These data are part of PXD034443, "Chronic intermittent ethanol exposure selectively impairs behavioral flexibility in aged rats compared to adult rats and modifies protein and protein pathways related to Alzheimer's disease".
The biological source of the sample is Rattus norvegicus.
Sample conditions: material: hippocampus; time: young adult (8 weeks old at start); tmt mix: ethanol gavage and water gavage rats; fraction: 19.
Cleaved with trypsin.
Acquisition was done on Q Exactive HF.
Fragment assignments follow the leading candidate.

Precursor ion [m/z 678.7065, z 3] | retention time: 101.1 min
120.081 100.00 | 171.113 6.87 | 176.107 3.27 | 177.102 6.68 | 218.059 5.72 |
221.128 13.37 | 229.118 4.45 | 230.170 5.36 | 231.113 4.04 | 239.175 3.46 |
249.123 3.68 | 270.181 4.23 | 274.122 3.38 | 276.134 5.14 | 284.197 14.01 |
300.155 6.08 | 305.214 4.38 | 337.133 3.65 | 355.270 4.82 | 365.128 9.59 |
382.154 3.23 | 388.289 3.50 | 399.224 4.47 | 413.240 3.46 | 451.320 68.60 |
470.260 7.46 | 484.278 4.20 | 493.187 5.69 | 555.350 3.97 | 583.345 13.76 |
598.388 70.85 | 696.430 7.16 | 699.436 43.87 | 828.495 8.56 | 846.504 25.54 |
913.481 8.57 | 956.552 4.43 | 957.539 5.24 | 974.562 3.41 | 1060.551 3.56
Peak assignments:
m/z 451.320: y1
m/z 598.388: y2
m/z 699.436: y3
m/z 846.504: y4
m/z 974.562: y5
m/z 171.113: b2
m/z 284.197: b3
m/z 583.345: b6
m/z 696.430: b7
m/z 913.481: b9
m/z 1060.551: b10
m/z 828.495: y4-H2O
m/z 956.552: y5-H2O
m/z 957.539: y5-NH3
m/z 555.350: a6
m/z 218.059: int C(cam)G
m/z 221.128: int FT-CO
m/z 229.118: int VE
m/z 231.113: int FT-H2O
m/z 249.123: int FT
m/z 270.181: int GLV
m/z 274.122: int LC(cam)
m/z 276.134: int FQ
m/z 300.155: int VEA
m/z 365.128: int C(cam)GF
m/z 399.224: int GLVE
m/z 413.240: int LVEA
m/z 493.187: int C(cam)GFQ
m/z 120.081: immonium F
m/z 305.214: cleaved tag
ID: IGLVEALC(cam)GFQFTFK(tmtpro) (0.99)
PTMs: carbamidomethylation on C8 and a TMTpro tag on K15
Calculated mass: 2033.0981 Da
Backbone bonds with an ion: 10 of 14
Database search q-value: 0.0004
Organism: Rattus norvegicus
Observed mass: 2033.098 Da
Residues whose order the peaks leave open: I1-G2, V4-A6, C8-G9